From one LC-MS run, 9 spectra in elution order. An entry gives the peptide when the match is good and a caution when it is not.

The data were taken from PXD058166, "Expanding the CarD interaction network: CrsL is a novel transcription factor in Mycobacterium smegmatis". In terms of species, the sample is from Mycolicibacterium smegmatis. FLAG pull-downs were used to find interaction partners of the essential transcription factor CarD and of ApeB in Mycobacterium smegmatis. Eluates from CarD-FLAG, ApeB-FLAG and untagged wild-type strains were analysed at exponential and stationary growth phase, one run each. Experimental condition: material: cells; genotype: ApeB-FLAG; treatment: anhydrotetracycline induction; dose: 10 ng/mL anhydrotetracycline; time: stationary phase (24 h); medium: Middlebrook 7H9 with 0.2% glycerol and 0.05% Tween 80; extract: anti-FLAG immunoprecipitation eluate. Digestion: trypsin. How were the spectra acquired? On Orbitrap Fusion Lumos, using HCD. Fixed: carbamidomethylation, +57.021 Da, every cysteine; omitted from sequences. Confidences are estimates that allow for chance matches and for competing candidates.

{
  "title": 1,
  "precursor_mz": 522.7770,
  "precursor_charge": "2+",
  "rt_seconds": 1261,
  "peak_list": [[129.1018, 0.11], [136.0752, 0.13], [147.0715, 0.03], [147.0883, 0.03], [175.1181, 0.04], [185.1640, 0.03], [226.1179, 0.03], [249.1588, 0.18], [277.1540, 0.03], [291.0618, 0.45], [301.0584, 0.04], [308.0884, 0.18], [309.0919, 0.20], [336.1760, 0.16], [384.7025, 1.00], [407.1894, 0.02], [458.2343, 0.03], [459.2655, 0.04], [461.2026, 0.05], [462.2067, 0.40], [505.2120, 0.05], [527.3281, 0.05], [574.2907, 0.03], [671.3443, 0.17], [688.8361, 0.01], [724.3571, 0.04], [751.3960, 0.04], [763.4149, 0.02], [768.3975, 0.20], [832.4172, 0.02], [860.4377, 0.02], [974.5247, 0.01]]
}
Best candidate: YLPPDNAVR
Chance of being right: 0.99
Alternative assignments: none
Molecular formula: C47H73N13O14
Monoisotopic mass: 1043.5400 Da
Protein's organism: Mycolicibacterium smegmatis
Measured neutral mass: 1043.539 Da
Residues the ladder does not order: Y1-L2, N6-V8
Assignments:
ion	m/z
imm(Y)	136.0752
y1	175.1181
a2	249.1588
b2	277.1540
y6++	336.1760
y7++	384.7025
y4	459.2655
y5	574.2907
y6	671.3443
y7	768.3975

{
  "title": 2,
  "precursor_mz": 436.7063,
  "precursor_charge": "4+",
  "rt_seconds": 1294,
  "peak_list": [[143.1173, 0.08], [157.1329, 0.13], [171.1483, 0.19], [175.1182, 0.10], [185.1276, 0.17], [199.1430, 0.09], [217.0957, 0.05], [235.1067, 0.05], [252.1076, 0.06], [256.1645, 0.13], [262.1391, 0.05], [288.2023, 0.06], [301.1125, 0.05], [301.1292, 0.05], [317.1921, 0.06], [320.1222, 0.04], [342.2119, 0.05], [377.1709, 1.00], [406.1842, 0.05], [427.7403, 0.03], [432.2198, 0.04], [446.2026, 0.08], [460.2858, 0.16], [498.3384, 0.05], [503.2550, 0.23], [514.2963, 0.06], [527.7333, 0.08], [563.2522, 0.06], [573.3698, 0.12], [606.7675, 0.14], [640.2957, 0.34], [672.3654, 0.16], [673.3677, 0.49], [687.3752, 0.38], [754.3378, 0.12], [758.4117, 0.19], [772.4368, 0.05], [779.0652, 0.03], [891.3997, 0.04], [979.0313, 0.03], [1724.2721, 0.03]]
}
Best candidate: FDGLVSAYHNPHCAR
Chance of being right: 0.99
Alternative assignments: none
Molecular formula: C76H110N24O22S
Monoisotopic mass: 1742.7947 Da
Measured neutral mass: 1742.796 Da
Residues the ladder does not order: F1-G3, L4-V5, P11-H12, C13-A14
Assignments:
ion	m/z
y1	175.1182
a2	235.1067
b3	320.1222
y3	406.1842
y7++	446.2026
y8++	527.7333
y9++	563.2522
y10++	606.7675
y5	640.2957
y6	754.3378
y7	891.3997

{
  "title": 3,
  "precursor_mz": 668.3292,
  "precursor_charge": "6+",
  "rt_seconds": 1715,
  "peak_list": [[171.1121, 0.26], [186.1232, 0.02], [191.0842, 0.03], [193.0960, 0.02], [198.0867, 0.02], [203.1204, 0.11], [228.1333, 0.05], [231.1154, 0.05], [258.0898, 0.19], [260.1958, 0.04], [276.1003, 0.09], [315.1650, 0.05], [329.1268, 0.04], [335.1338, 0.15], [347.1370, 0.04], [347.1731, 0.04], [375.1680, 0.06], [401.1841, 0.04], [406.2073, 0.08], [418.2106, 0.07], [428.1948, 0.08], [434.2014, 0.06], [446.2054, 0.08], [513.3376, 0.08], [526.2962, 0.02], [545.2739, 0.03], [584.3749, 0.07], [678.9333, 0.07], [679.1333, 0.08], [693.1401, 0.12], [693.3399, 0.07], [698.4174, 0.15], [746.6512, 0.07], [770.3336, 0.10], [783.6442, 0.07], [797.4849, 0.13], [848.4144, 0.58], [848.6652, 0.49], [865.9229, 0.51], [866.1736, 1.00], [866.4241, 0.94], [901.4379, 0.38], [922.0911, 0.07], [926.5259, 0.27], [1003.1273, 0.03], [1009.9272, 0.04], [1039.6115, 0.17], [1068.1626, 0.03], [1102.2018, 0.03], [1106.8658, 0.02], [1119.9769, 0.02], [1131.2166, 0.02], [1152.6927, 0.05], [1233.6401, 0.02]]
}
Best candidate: VAGSMVASGDM(ox)AHATHPNYPERHEPGHLIEVNAGPVLK
Chance of being right: 0.90
Alternative assignments: none
Molecular formula: C173H270N52O54S2
Monoisotopic mass: 4003.9421 Da
Protein's organism: Mycolicibacterium smegmatis
Measured neutral mass: 4003.932 Da
Residues the ladder does not order: V1-A2, A7-H16, P17-H27, G34-V36, L37-K38
Assignments:
ion	m/z
b2	171.1121
b3	228.1333
GSM-H2O internal	258.0898
y2	260.1958
GSM internal	276.1003
b4	315.1650
AGSM internal	347.1370
PNY internal	375.1680
a5	418.2106
b5-H2O	428.1948
b5	446.2054
y5	513.3376
b6	545.2739
y6	584.3749
y7	698.4174
b16++	770.3336
y8	797.4849
y9	926.5259
y10	1039.6115
y11	1152.6927
y22++	1233.6401
Probable second peptide in the scan: GYNVPDYPANPK (2+, m/z 667.82): b3 335.1338, b4 434.2014, y5 526.2962, y8 901.4379

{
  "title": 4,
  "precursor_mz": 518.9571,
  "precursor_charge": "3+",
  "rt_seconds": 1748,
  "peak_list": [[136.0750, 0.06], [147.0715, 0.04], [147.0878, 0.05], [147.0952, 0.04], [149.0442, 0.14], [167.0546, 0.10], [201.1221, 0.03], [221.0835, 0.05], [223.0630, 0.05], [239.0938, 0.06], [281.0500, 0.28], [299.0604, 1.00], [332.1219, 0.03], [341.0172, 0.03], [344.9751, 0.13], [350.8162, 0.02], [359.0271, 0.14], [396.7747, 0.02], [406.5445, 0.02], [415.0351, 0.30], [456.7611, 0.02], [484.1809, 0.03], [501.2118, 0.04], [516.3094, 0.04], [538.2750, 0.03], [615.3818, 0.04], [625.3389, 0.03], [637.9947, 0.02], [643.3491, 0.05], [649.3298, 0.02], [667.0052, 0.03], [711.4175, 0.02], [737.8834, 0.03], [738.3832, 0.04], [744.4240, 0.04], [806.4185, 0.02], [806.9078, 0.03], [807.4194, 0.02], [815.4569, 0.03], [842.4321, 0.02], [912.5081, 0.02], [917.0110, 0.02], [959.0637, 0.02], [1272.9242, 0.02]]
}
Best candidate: RAGVATSPAEVIEVR
Chance of being right: 0.90
Alternative assignments: none
Molecular formula: C66H115N21O22
Monoisotopic mass: 1553.8526 Da
Protein's organism: Mycolicibacterium smegmatis
Measured neutral mass: 1553.849 Da
Residues the ladder does not order: R1-S7, I12-R15
Assignments:
ion	m/z
y8++	456.7611
y4	516.3094
y5	615.3818
b7-H2O	625.3389
b7	643.3491
y6	744.4240
y7	815.4569
y8	912.5081

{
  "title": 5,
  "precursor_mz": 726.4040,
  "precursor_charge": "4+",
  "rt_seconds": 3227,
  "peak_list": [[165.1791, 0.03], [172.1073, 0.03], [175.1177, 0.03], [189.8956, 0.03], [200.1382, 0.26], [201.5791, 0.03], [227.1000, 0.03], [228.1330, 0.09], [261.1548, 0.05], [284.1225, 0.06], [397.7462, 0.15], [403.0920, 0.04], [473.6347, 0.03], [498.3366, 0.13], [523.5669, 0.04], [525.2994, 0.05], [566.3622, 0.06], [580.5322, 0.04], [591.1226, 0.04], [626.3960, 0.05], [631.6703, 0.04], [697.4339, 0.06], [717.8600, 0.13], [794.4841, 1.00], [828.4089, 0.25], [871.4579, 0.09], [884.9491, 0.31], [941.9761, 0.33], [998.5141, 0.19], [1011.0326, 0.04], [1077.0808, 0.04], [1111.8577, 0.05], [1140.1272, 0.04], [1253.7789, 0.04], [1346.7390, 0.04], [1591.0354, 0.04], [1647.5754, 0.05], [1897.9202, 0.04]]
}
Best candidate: NIPADIKVYPSAGHSFANILPAQPLLR
Chance of being right: 0.90
Alternative assignments: none
Molecular formula: C134H212N36O36
Monoisotopic mass: 2901.5865 Da
Protein's organism: Mycolicibacterium smegmatis
Measured neutral mass: 2901.587 Da
Residues the ladder does not order: N1-I2, P3-I6, K7-A17, P24-L26
Assignments:
ion	m/z
y1	175.1177
a2	200.1382
b2	228.1330
PAD internal	284.1225
y7++	397.7462
y4	498.3366
PADIK internal	525.2994
y5	626.3960
y6	697.4339
y7	794.4841
b17++	884.9491
b18++	941.9761
b19++	998.5141
y21++	1140.1272

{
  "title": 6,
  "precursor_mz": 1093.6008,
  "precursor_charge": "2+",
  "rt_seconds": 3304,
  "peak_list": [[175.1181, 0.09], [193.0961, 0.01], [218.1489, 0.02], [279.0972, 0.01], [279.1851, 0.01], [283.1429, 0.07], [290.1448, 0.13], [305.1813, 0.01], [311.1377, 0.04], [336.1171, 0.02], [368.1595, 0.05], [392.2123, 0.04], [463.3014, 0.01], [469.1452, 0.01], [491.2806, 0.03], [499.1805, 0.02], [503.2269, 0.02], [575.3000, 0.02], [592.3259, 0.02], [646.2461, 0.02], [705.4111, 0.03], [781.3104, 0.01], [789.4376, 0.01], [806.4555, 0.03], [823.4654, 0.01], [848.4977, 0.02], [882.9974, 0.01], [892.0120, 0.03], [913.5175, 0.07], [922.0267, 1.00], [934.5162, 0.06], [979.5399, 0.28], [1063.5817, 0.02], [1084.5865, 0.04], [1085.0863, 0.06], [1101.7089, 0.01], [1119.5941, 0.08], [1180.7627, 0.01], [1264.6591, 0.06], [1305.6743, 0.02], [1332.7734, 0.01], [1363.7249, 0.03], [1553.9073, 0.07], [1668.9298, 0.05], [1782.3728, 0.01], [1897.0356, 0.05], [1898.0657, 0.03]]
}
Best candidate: IDDPILRVPQLAIHLSDDR
Chance of being right: 0.90
Alternative assignments: none
Molecular formula: C96H160N28O30
Monoisotopic mass: 2185.1855 Da
Protein's organism: Mycolicibacterium smegmatis
Measured neutral mass: 2185.187 Da
Residues the ladder does not order: I1-D2, P4-R7, P9-D17
Assignments:
ion	m/z
y1	175.1181
y2	290.1448
y10-H2O++	575.3000
b7	823.4654
b16-NH3++	882.9974
y16-NH3++	913.5175
y16++	922.0267
y17++	979.5399
p-H2O++	1084.5865
p-NH3++	1085.0863
y11	1264.6591
y12	1363.7249
b17	1897.0356

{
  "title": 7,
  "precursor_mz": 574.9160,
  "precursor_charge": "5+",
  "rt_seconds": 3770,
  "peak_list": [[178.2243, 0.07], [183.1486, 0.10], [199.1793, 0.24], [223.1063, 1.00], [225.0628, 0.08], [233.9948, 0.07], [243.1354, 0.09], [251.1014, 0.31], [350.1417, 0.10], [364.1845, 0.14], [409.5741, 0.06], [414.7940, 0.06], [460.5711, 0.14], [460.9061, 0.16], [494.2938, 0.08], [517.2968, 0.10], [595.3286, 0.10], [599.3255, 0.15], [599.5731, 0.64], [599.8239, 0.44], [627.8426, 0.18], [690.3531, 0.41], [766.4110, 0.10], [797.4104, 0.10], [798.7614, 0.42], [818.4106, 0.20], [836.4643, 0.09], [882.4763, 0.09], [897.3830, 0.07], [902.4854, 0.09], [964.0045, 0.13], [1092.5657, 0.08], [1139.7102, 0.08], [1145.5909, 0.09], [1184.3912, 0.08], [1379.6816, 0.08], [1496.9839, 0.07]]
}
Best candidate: SYLLPLEKYGLTIPHDLVEEAWKR
Chance of being right: 0.90
Alternative assignments: none
Molecular formula: C135H208N32O37
Monoisotopic mass: 2869.5378 Da
Protein's organism: Mycolicibacterium smegmatis
Measured neutral mass: 2869.544 Da
Residues the ladder does not order: S1-Y2, E7-K8, G10-I13, P14-H15, D16-V18, E19-R24
Assignments:
ion	m/z
a2	223.1063
b2	251.1014
PHD internal	350.1417
b3	364.1845
y11+++	460.5711
y11+++ M+1	460.9061
y11++	690.3531
y19+++	766.4110
y20+++	798.7614
y6	818.4106
y15++	882.4763
y16++	964.0045
y18++	1092.5657
y9	1145.5909

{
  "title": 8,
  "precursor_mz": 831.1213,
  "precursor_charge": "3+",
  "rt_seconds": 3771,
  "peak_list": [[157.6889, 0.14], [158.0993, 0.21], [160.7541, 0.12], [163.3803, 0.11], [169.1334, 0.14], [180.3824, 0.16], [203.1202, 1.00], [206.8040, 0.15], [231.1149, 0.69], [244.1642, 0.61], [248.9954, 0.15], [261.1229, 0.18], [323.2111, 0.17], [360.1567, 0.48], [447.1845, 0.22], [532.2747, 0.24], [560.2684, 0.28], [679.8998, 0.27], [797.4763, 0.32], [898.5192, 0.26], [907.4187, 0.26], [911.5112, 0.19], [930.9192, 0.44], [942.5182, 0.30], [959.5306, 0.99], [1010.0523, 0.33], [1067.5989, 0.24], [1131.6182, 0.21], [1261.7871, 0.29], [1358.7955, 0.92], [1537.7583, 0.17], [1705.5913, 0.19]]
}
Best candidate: MVELTPYEGIPHLITPIITEPK
Chance of being right: 0.90
Alternative assignments: none
Molecular formula: C116H187N25O33S
Monoisotopic mass: 2490.3444 Da
Measured neutral mass: 2490.342 Da
Residues the ladder does not order: M1-V2, P6-I10, P11-I14, P16-E20, P21-K22
Assignments:
ion	m/z
a2	203.1202
b2	231.1149
y2	244.1642
PY internal	261.1229
b3	360.1567
PYEG internal	447.1845
PYEGI internal	560.2684
y12++	679.8998
y7	797.4763
y8	898.5192
y17++	959.5306
y18++	1010.0523
y12	1358.7955

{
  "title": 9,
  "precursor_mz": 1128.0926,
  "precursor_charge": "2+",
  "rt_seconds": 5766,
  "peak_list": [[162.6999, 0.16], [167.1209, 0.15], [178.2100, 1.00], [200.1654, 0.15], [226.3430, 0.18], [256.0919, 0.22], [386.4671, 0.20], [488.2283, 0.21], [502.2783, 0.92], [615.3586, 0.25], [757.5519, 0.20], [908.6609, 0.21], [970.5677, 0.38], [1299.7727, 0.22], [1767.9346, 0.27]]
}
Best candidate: DSALTPEETELVELLIPVMR
Chance of being right: 0.60
Alternative assignments: none
Measured neutral mass: 2254.171 Da
Assignments:
ion	m/z
b3-H2O	256.0919
b5	488.2283
y4	502.2783
y5	615.3586
y8	970.5677
y15	1767.9346